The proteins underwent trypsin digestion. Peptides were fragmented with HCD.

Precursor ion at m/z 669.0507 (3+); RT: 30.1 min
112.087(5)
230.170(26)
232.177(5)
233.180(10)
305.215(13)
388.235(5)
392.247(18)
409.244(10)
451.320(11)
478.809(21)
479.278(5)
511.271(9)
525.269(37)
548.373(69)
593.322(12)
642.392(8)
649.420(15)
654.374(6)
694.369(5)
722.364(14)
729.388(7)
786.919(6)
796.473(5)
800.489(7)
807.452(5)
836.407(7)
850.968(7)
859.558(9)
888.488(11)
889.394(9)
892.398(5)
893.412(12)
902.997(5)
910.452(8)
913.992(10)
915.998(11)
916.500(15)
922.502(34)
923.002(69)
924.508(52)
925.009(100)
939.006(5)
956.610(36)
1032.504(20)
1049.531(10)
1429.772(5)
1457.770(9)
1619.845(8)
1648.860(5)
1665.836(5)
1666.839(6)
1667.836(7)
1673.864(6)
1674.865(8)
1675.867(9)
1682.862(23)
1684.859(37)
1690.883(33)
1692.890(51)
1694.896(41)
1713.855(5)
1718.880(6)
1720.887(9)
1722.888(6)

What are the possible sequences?
#1 [+304.2071]-SSNENGRPPLTPK[+304.2071] | confident

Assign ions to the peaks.
imm R-NH3 = 112.087 | tag ion = 305.215 | b1 = 392.247 | PPLT internal = 409.244 | y1 = 451.320 | y6^2+ = 478.809 | b2 = 479.278 | b7^2+ = 525.269 | y2 = 548.373 | b3 = 593.322 | y9^2+ = 642.392 | y3 = 649.420 | a4 = 694.369 | b4 = 722.364 | b11^2+ = 729.388 | y12^2+ = 807.452 | b5 = 836.407 | y5 = 859.558 | y6 = 956.610 | b7-NH3 = 1032.504 | b7 = 1049.531 | a11 = 1429.772 | b11 = 1457.770

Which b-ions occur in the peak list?
b1, b2, b3, b4, b5, b7 and b11.

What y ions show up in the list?
y1, y2, y3, y5, y6, y9 and y12.

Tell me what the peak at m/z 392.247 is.
The peak at m/z 392.247 is the ion b1, which here means the first residue (S), charge 1+.

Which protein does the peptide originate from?
Non-structural protein 1 (NS1, A0A516TWI0, Influenza A), residues 205 to 217; it is shared, with other genes numbering 1.